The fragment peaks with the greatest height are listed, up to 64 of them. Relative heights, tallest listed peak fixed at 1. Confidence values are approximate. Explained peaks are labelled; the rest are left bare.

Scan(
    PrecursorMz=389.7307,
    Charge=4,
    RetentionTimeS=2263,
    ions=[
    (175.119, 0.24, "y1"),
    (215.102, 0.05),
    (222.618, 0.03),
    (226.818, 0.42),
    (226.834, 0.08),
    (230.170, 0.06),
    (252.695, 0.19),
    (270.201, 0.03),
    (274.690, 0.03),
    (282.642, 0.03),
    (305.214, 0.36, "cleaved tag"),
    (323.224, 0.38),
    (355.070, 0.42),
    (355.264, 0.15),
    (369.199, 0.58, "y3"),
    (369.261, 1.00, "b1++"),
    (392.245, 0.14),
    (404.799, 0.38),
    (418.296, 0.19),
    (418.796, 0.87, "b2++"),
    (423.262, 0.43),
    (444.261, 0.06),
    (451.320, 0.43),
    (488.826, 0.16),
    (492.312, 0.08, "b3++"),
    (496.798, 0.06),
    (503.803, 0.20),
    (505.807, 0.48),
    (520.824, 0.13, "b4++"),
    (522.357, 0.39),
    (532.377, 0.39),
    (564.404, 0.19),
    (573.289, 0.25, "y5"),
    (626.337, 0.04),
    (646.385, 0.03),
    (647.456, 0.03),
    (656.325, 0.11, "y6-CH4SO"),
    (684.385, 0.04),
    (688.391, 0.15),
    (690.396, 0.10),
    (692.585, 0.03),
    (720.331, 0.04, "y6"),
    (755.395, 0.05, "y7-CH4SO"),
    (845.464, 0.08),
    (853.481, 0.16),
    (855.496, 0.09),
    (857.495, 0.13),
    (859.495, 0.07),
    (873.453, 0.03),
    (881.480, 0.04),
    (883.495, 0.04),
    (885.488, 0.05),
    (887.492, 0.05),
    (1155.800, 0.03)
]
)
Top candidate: (tmtpro)-K(tmtpro)VM(ox)GFGHR [very high]
Mods: a TMTpro tag on the N-terminus, a TMTpro tag on K1 and oxidation on M3; Share of listed intensity explained: 36%; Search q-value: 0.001; Order taken from the database: G6-H7

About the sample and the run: Material from Bdellovibrio bacteriovorus HD100 was analysed. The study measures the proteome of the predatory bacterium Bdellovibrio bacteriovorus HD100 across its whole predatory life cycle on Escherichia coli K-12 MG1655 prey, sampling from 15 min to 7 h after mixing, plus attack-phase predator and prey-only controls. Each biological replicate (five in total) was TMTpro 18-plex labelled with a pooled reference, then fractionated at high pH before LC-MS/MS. Conditions of this sample: strain: HD100 and K-12 MG1655; material: cell pellet; genotype: wild type; medium: Ca/HEPES buffer. The proteins were cleaved with trypsin. The peptides were measured on Orbitrap Fusion Lumos.